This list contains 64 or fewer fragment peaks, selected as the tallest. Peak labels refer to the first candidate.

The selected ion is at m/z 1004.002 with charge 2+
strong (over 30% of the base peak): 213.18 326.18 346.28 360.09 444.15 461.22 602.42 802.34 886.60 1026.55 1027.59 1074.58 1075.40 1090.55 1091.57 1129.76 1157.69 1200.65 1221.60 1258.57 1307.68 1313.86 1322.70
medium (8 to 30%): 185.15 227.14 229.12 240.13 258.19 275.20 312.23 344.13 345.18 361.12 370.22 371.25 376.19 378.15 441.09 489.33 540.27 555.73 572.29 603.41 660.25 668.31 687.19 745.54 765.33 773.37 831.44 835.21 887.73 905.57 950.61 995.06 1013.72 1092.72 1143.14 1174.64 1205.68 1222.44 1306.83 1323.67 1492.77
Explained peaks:
a2 185.15
b2 213.18
b3 326.18
y3 345.18
b5 572.29
y6 602.42
y6 iso1 603.41
p-H2O 2+ 995.06
y10 1090.55
y10 iso1 1091.57
y11 1221.60
y11 iso1 1222.44
y12 1322.70
y12 iso1 1323.67
Candidate: LVIMDITMPEM[+15.9949]DGVTAVR, leaning; else LVIMDITM[+15.9949]PEMDGVTAVR, doubtful
Protein: Stage 0 sporulation protein A homolog (Ccel_2037, B8I3P0)
Organism: Ruminiclostridium cellulolyticum
Observed mass: 2005.989 Da

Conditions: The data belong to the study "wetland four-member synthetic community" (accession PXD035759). Conditions of this sample: organism: Ruminiclostridium cellulolyticum + Desulfovibrio vulgaris + Methanospirillum hungatei + Methanosaeta concilii; strain: H10 + Hildenborough + JF-1 + GP6; material: cells (quad-culture cell pellet); medium: modified VM medium with 10 g/L cellulose. Digestion was done with trypsin. The instrument in this experiment was LTQ Orbitrap Elite; ions were fragmented by HCD. The fragment scans are low resolution (about ±0.5 m/z).